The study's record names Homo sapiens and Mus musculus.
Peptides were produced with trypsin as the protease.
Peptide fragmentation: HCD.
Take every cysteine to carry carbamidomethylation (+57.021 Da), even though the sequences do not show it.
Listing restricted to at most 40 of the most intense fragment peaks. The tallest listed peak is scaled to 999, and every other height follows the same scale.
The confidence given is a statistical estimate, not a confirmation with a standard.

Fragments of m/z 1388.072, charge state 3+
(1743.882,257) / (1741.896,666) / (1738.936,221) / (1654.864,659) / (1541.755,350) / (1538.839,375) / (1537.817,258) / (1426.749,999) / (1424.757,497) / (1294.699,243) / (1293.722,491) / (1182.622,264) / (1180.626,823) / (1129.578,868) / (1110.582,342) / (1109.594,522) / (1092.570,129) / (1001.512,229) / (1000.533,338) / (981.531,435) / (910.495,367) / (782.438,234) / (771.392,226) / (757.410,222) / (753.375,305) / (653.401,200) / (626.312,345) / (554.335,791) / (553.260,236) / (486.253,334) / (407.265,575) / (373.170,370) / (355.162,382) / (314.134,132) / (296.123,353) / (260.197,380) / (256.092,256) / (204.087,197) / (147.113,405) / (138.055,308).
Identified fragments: 147.113: y1, 260.197: y2, 407.265: y3, 554.335: y4, 653.401: y5, 782.438: y6, 910.495: y7, 981.531: y8, 1109.594: y9, 1180.626: y10, 1293.722: y11, 1424.757: y12, 1537.817: y13, 373.170: b3, 486.253: b4, 757.410: b7, 1000.533: b9, 1129.578: b10, 1426.749: b13, 1541.755: b14, 771.392: b14^2, 1654.864: b15, 1741.896: b16, 1092.570: y9-NH3, 256.092: b2-H2O, 355.162: b3-H2O, 626.312: b6-H2O, 296.123: int(PDT-H2O), 314.134: int(PDT)
Top hit: [Carbamyl]-ETVLSALSREPTVDISPDTVGTLSLIMLAQAQEVFFLK
Posterior probability: 65%
Close rivals: nothing close